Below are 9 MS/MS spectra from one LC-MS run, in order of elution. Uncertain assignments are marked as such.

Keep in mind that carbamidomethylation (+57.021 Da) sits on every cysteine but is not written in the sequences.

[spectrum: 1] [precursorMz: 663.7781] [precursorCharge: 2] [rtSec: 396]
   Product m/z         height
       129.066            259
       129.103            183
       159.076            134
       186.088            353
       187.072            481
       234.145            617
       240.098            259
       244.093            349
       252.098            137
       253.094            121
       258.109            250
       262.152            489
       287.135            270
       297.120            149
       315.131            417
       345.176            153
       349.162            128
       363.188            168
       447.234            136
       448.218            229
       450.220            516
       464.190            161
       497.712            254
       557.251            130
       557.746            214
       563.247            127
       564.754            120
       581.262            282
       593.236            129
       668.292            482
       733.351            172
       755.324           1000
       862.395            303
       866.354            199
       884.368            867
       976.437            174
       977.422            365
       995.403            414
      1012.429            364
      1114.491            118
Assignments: 234.145 y2, 363.188 y3, 450.220 y4, 581.262 y5, 668.292 y6, 755.324 y7, 884.368 y8, 1012.429 y9, 129.066 b2, 186.088 b3, 315.131 b4, 129.103 y1-H2O, 345.176 y3-H2O, 563.247 y5-H2O, 866.354 y8-H2O, 995.403 y9-NH3, 497.712 y9-H2O++, 297.120 b4-H2O, 287.135 a4, 159.076 GE-CO internal, 187.072 GE internal, 240.098 EQ-H2O internal, 244.093 GGE internal, 258.109 EQ internal
Peptide: AGGEQESSMSESK, firm
Precursor mass error: +0.8 ppm
Bonds covered: 10 of 12
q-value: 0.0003

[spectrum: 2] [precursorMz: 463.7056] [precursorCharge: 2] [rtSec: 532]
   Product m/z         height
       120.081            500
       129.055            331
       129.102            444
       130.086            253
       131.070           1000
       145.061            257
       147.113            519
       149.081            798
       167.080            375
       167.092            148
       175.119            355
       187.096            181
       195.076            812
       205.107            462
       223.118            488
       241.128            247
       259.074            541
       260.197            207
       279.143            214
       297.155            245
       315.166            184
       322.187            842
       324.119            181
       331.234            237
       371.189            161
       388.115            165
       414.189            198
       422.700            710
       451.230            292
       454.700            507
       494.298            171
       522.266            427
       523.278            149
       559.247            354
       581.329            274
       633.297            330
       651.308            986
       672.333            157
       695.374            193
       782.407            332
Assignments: 175.119 y1, 322.187 y2, 451.230 y3, 522.266 y4, 651.308 y5, 633.297 y5-H2O, 259.074 b2-NH3, 388.115 b3-NH3, 454.700 parent-H2O++, 120.081 imm(F)
Peptide: QM[+15.9949]EAEFR, firm
Precursor mass error: +0.3 ppm
Bonds covered: 5 of 6
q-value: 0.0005
Apparently also in the isolation window: GSSNSYAIK (2+, m/z 463.73): 145.061 b2, 147.113 y1, 260.197 y2, 331.234 y3, 494.298 y4, 581.329 y5, 695.374 y6, 782.407 y7

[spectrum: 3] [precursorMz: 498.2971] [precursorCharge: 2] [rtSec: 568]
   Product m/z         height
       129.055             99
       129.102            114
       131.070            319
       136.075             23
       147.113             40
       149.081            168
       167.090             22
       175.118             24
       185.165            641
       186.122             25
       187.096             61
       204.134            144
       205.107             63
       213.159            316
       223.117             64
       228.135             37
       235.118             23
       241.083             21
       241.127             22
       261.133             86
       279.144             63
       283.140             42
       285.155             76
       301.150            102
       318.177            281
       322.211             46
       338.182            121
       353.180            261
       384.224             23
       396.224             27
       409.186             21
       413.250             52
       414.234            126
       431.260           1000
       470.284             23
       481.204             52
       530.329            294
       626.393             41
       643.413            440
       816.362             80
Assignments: 147.113 y1, 204.134 y2, 431.260 y4, 530.329 y5, 643.413 y6, 322.211 y6++, 353.180 b3, 129.102 y1-H2O, 186.122 y2-H2O, 413.250 y4-H2O, 414.234 y4-NH3, 185.165 LV-CO internal, 213.159 LV internal, 228.135 NI internal, 285.155 NIG internal, 384.224 VNIG internal
Peptide: [-17.0265]-QQILVNIGK, good; alternatively [-17.0265]-QQILVINGK, speculative
Precursor mass error: -1.5 ppm
Bonds covered: 5 of 8
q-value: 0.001

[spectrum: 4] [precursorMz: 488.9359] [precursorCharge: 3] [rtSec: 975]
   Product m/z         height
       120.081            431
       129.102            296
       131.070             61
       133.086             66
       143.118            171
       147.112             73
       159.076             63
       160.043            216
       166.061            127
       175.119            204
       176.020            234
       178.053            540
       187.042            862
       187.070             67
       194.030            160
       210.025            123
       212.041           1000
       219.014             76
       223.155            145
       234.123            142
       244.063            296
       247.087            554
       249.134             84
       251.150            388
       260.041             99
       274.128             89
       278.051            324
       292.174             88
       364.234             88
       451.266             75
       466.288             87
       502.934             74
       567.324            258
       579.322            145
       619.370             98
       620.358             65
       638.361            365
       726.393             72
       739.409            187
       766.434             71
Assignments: 175.119 y1, 567.324 y4, 638.361 y5, 739.409 y6, 251.150 b2, 364.234 b3, 579.322 b5, 726.393 b6, 223.155 a2, 120.081 imm(F)
Peptide: LHLTNFTATYKR, firm
Precursor mass error: -1.8 ppm
Bonds covered: 7 of 11
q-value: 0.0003

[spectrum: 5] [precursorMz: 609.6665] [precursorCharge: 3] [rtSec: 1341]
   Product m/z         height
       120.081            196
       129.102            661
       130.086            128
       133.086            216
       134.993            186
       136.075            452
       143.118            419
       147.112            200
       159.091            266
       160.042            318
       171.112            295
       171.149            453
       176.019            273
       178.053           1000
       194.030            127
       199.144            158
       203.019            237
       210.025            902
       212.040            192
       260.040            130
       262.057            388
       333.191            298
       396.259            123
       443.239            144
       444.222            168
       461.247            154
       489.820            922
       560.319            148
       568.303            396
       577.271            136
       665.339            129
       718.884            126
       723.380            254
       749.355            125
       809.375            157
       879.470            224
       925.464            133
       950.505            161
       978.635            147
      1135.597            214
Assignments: 147.112 y1, 333.191 y2, 461.247 y3, 560.319 y4, 723.380 y5, 879.470 y7, 950.505 y8, 171.112 b2, 129.102 y1-H2O, 130.086 y1-NH3, 443.239 y3-H2O, 444.222 y3-NH3, 143.118 a2, 577.271 YVQW internal, 136.075 imm(Y), 159.091 imm(W)
Peptide: VAQSLHQLAGVYVQWK, firm
Precursor mass error: -3.4 ppm
Bonds covered: 8 of 15
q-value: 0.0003

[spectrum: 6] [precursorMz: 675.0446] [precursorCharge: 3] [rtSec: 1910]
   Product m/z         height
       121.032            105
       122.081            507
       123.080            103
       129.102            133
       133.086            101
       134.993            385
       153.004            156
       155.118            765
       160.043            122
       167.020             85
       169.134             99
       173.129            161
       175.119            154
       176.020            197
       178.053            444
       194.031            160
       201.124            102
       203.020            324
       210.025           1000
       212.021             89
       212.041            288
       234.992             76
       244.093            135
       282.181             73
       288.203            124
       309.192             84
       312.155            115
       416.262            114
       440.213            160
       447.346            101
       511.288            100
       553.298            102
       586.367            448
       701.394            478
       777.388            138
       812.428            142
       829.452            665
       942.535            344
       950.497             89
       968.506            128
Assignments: 175.119 y1, 288.203 y2, 416.262 y3, 586.367 y5, 701.394 y6, 829.452 y7, 942.535 y8, 201.124 b2, 968.506 b9, 812.428 y7-NH3, 282.181 b3-H2O, 511.288 b5-H2O, 950.497 b9-H2O, 173.129 a2, 312.155 PVD internal, 440.213 PVDQ internal, 553.298 PVDQL internal
Peptide: ISVQTPVDQLLQDGLQLR, firm
Precursor mass error: +0.5 ppm
Bonds covered: 9 of 17
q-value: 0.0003

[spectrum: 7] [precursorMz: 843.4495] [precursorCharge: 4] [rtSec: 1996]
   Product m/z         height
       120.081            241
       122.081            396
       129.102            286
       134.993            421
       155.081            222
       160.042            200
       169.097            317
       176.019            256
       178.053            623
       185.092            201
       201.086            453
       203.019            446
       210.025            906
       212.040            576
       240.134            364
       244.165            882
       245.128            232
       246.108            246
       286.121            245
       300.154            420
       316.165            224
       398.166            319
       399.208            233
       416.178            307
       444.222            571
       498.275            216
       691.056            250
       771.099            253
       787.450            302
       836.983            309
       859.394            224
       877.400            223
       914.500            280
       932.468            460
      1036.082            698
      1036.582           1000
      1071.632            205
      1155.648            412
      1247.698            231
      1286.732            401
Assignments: 244.165 y2, 787.450 y14++, 836.983 y15++, 1036.082 y19++, 691.056 y19+++, 1155.648 y22++, 1247.698 y24++, 246.108 b3, 877.400 b9, 129.102 y1-H2O, 416.178 b5-H2O, 859.394 b9-H2O, 240.134 PAA internal, 286.121 PGM internal, 316.165 PFA internal, 399.208 PGML internal, 444.222 PFAQ internal, 498.275 PGMLV internal, 120.081 imm(F), 1036.582 y19++ isotope
Peptide: SGTSTPFAQPSPAAPGMLVVTNFLEKVDGKVPK, tentative

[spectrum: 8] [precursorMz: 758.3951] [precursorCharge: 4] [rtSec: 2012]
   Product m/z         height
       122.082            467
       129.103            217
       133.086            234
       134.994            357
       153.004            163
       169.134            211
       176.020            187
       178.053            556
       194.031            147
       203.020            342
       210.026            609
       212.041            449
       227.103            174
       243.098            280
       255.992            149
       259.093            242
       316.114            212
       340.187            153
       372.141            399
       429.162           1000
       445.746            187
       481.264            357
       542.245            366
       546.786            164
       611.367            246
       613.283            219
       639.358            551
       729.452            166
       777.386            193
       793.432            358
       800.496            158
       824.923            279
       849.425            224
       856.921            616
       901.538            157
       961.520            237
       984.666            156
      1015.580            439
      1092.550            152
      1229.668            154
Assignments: 856.921 y14++, 639.358 b7, 793.432 b9, 445.746 b10++, 961.520 b11, 481.264 b11++, 546.786 b12++, 824.923 y14-CH4SO++, 611.367 a7, 340.187 IPE internal
Peptide: RGPGGTLPGPAMLIPELCYLTGLTDKM[+15.9949]R, tentative

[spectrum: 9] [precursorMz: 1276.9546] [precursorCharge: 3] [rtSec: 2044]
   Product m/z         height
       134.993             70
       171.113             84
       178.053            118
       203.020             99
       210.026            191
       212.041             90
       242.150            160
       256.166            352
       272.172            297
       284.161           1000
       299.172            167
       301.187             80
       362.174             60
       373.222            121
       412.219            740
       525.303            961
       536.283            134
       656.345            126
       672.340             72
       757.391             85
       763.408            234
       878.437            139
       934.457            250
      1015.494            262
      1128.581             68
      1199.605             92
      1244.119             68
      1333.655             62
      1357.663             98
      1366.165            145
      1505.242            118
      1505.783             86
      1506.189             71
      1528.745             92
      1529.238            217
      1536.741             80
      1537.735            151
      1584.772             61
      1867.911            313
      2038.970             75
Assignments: 272.172 y2, 373.222 y3, 536.283 y4, 763.408 y6, 878.437 y7, 1015.494 y8, 1128.581 y9, 1584.772 y13, 1867.911 y15, 934.457 y15++, 1536.741 y27++, 284.161 b3, 412.219 b4, 525.303 b5, 656.345 b6, 757.391 b7, 256.166 a3, 171.113 GL internal, 242.150 LQ internal, 299.172 GLQ internal
Peptide: [+42.0106]-AGLQLMTPASSPM[+15.9949]GPFFGLPWQQEAIHDNIYTPR, fair; alternatively [+42.0106]-AGLQLM[+15.9949]TPASSPMGPFFGLPWQQEAIHDNIYTPR, speculative

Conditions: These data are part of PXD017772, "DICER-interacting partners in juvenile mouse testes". Species of origin: Mus musculus. Enzyme used for proteolysis: trypsin. Run on Q Exactive HF-X, fragmented with HCD.